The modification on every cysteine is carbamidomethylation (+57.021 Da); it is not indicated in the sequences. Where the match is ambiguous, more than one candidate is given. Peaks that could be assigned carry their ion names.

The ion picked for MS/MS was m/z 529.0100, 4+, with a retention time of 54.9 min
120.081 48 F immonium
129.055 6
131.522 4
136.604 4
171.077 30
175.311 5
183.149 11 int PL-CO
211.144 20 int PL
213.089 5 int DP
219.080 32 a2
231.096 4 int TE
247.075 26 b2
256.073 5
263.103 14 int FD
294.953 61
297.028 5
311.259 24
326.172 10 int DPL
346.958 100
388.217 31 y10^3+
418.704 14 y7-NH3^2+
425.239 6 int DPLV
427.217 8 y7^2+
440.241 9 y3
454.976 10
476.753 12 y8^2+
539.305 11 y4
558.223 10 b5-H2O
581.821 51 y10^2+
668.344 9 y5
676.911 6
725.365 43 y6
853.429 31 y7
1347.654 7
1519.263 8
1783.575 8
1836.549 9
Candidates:
#1 DMVTELFDPLVQGEVQHR (90%)
Monoisotopic mass: 2112.0310 Da
Mass error: -9.5 ppm
Share of listed intensity explained: 58%
Protein: EKC/KEOPS complex subunit GON7 (GON7, Q9BXV9)
Taxon: Homo sapiens
Observed mass: 2112.011 Da
Residues whose order the peaks leave open: D1-M2, V3-D8, P9-L10, Q16-R18

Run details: In terms of species, the sample is from Homo sapiens. Cleaved with trypsin. Fragmentation = HCD.